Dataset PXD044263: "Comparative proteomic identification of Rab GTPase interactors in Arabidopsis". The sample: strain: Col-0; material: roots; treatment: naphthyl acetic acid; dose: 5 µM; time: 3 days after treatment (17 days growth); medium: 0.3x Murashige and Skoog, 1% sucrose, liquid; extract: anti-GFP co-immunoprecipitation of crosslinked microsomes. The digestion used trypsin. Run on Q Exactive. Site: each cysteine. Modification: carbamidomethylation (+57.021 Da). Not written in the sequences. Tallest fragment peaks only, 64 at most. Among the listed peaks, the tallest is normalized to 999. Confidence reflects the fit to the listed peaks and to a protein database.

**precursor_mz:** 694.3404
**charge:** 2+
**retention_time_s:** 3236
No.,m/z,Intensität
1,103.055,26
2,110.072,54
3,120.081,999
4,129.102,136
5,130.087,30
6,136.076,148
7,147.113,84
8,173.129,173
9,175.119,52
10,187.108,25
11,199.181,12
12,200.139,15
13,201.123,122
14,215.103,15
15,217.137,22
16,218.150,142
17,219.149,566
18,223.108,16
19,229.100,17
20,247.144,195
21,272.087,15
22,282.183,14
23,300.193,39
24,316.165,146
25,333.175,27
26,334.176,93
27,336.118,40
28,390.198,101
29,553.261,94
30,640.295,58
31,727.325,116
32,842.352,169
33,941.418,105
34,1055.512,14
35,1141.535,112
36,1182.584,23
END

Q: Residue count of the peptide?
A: Residue count: 13.

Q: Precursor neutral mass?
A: Taking the proton mass 1.00728 off the m/z and then multiplying by 2 gives 1386.666 Da.

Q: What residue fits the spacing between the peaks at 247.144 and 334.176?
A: The interval measures 87.032 and matches serine (S), residue mass 87.032.

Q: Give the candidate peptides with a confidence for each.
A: FVSLVDSSYGDAK, probability 99%

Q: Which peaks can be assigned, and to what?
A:
| m/z | ion |
|---|---|
| 120.081 | imm. F |
| 219.149 | a2 |
| 247.144 | b2 |
| 842.352 | y8 |
| 136.076 | imm. Y |
| 316.165 | b3-H2O |
| 218.150 | y2 |
| 129.102 | y1-H2O |
| 201.123 | y2-NH3 |
| 727.325 | y7 |
| 1141.535 | y11 |
| 941.418 | y9 |
| 390.198 | y4 |
| 553.261 | y5 |
| 334.176 | b3 |
| 147.113 | y1 |
| 640.295 | y6 |
| 336.118 | int. YGD |
| 300.193 | int. VSL |
| 130.087 | y1-NH3 |
| 333.175 | y3 |
| 187.108 | int. VS |
| 200.139 | y2-H2O |
| 215.103 | int. VD |
| 1055.512 | b10 |
| 282.183 | int. VSL-H2O |